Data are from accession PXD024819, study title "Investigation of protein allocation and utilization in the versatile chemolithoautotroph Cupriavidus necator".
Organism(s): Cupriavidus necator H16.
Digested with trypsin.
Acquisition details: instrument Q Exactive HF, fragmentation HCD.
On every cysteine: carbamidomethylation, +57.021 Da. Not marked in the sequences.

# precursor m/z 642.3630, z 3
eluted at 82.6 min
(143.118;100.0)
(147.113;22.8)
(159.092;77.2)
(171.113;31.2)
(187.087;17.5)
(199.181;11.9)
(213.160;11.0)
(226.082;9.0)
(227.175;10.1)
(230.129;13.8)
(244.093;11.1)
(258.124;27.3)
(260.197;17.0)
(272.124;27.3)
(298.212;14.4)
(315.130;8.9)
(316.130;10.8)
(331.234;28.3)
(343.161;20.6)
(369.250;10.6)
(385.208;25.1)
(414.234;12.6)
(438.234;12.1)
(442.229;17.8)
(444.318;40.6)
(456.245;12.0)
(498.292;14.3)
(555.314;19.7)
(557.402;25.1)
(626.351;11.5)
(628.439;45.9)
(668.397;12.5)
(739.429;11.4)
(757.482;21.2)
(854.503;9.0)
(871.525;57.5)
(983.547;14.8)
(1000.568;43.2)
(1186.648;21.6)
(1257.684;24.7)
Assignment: GLGDVLIAWENEAILAIK (prob. 0.99)
Theoretical neutral mass: 1924.0670 Da; Precursor error: +0.1 ppm; Backbone bonds with an ion: 15 of 17
Peak annotations: y1 at 147.11 | y2 at 260.20 | y3 at 331.23 | y4 at 444.32 | y5 at 557.40 | y6 at 628.44 | y7 at 757.48 | y8 at 871.53 | y9 at 1000.57 | y10 at 1186.65 | y11 at 1257.68 | b2 at 171.11 | b4 at 343.16 | b5 at 442.23 | b6 at 555.31 | b7 at 668.40 | b8 at 739.43 | y8-NH3 at 854.50 | y9-NH3 at 983.55 | a2 at 143.12 | a5 at 414.23 | LI-CO internal at 199.18 | VL internal at 213.16 | EN-H2O internal at 226.08 | LI internal at 227.18 | AW-CO internal at 230.13 | EN internal at 244.09 | AW internal at 258.12 | GDV internal at 272.12 | LIA internal at 298.21 | NEA internal at 315.13 | WE internal at 316.13 | AILA internal at 369.25 | LGDV internal at 385.21 | immonium W at 159.09